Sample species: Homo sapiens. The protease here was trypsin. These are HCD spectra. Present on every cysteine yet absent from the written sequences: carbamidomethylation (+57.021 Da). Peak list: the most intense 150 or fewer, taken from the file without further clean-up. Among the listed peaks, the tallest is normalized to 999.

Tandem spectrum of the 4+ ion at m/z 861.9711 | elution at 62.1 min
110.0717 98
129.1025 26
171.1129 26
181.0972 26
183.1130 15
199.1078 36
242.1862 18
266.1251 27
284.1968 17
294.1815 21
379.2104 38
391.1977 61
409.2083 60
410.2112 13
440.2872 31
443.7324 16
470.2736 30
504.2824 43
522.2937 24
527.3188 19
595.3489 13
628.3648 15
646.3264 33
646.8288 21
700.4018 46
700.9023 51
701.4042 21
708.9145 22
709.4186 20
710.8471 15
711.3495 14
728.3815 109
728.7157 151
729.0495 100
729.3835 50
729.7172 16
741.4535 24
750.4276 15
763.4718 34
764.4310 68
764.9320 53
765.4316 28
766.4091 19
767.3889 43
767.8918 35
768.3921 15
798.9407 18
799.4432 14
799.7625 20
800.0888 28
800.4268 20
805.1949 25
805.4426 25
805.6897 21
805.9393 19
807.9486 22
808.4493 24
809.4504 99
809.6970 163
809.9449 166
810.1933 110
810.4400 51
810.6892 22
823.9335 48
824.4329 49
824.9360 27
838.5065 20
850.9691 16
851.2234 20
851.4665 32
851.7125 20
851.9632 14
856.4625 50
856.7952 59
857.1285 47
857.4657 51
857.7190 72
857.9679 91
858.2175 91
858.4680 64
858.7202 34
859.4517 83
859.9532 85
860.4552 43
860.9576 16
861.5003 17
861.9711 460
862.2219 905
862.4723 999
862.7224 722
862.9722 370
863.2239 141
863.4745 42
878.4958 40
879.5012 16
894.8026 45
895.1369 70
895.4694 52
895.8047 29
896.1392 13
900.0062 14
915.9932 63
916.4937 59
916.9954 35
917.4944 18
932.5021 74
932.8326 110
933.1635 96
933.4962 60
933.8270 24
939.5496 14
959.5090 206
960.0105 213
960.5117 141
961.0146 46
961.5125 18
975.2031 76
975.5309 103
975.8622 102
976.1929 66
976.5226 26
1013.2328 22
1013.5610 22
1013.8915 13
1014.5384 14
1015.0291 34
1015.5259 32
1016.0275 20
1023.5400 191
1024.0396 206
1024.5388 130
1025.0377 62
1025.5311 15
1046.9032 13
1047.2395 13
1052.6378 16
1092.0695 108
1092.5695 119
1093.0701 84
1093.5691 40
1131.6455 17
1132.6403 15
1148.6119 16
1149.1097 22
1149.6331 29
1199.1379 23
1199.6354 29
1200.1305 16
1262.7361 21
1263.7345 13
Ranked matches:
1) [-17.0265]-QVPTLKIDGITIHQSLAIIEYLEEMRPTPR | 99%
Calculated mass: 3443.8487 Da
Error: +1.9 ppm
Cleavages seen: 20 of 29
Protein: Maleylacetoacetate isomerase (GSTZ1, O43708)
Position in protein: 58-87
Annotation:
110.0717  Imm-H
171.1129  int(GI)
181.0972  int(PT-H2O)
183.1130  a2+
199.1078  int(PT)
242.1862  int(LK)
266.1251  int(HQ)
379.2104  y6++
391.1977  b4-H2O+
409.2083  b4+
410.2112  b4+ M+1
440.2872  int(PTLK)
443.7324  y7++
470.2736  y4+
504.2824  b5-H2O+
522.2937  b5+
646.3264  y10++
646.8288  y10++ M+1
700.4018  b13++
700.9023  b13++ M+1
701.4042  b13++ M+2
710.8471  y11++
711.3495  y11++ M+1
728.3815  y18+++
728.7157  y18+++ M+1
729.0495  y18+++ M+2
729.3835  y18+++ M+3
763.4718  b7+
764.4310  b14++
764.9320  b14++ M+1
765.4316  b14++ M+2
767.3889  y12++
767.8918  y12++ M+1
768.3921  y12++ M+2
798.9407  b15-H2O++
799.4432  b15-H2O++ M+1
799.7625  y20+++
807.9486  b15++
808.4493  b15++ M+1
809.4504  y28++++
809.6970  y28++++ M+1
809.9449  y28++++ M+2
810.1933  y28++++ M+3
823.9335  y13++
824.4329  y13++ M+1
824.9360  y13++ M+2
856.4625  y22+++
856.7952  y22+++ M+1
857.1285  y22+++ M+2
857.4657  y22+++ M+3
857.7190  parent-NH3++++
857.9679  parent-NH3++++ M+1
858.2175  parent-NH3++++ M+2
858.4680  parent-NH3++++ M+3
859.4517  y14++
859.9532  y14++ M+1
860.4552  y14++ M+2
860.9576  y14++ M+3
861.9711  parent++++
862.2219  parent++++ M+1
862.4723  parent++++ M+2
862.7224  parent++++ M+3
878.4958  b8+
879.5012  b8+ M+1
894.8026  y23+++
895.1369  y23+++ M+1
895.4694  y23+++ M+2
895.8047  y23+++ M+3
900.0062  b17++
915.9932  y15++
916.4937  y15++ M+1
916.9954  y15++ M+2
917.4944  y15++ M+3
932.5021  y24+++
932.8326  y24+++ M+1
933.1635  y24+++ M+2
933.4962  y24+++ M+3
959.5090  y16++
960.0105  y16++ M+1
960.5117  y16++ M+2
961.0146  y16++ M+3
975.2031  y25+++
975.5309  y25+++ M+1
975.8622  y25+++ M+2
976.1929  y25+++ M+3
1014.5384  y17-H2O++
1015.0291  y17-NH3++
1015.5259  y17-NH3++ M+1
1016.0275  y17-NH3++ M+2
1023.5400  y17++
1024.0396  y17++ M+1
1024.5388  y17++ M+2
1025.0377  y17++ M+3
1092.0695  y18++
1092.5695  y18++ M+1
1093.0701  y18++ M+2
1093.5691  y18++ M+3
1131.6455  b11-H2O+
1132.6403  b11-H2O+ M+1
1148.6119  y19++
1149.1097  y19++ M+1
1199.1379  y20++
1199.6354  y20++ M+1
1200.1305  y20++ M+2
1262.7361  b12+
1263.7345  b12+ M+1